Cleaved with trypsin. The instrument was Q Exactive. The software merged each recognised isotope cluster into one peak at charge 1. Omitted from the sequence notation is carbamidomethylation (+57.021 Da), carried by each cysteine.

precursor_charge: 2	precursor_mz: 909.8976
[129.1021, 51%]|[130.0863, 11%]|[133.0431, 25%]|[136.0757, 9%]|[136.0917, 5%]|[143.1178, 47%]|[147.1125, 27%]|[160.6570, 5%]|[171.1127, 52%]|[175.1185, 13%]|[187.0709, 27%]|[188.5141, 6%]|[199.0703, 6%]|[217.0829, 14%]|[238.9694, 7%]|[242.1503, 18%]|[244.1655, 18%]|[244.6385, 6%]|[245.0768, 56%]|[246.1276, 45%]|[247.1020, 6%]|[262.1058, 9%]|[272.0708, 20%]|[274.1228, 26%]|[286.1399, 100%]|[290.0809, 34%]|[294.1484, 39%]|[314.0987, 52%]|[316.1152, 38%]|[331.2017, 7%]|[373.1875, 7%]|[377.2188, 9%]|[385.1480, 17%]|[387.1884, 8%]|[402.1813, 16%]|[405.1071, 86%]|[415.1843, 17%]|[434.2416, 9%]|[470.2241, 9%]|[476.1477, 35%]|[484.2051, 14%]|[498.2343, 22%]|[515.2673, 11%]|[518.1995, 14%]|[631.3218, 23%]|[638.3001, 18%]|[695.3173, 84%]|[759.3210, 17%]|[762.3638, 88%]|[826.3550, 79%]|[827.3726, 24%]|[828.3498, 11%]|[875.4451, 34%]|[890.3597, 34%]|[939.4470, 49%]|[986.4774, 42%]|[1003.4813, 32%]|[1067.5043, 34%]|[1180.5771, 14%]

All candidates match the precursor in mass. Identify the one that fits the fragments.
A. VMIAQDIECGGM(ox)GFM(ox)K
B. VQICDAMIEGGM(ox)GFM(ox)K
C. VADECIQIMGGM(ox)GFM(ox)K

VADECIQIMGGM(ox)GFM(ox)K, option C. b and y ions matched to peaks: 4 for A, 4 for B and 8 for C.

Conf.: 90%
Close rivals: VADECIQIM(ox)GGMGFM(ox)K 5%
Fragment annotation for the first candidate:
129.10	y1-H2O
130.09	y1-NH3
133.04	imm(C(cam))
143.12	a2
147.11	y1
171.11	b2
286.14	b3
294.15	y2
316.12	int. ADE
373.19	int. QIM
377.22	y3-CH4SO
387.19	a4
402.18	int. CIQ
405.11	int. DEC
415.18	b4
434.24	y4-CH4SO
476.15	int. ADEC
498.23	y4
515.27	int. CIQI
638.30	y6-CH4SO
695.32	y7-CH4SO
759.32	y7
826.36	y8-CH4SO
890.36	y8
939.45	y9-CH4SO
1067.50	y10-CH4SO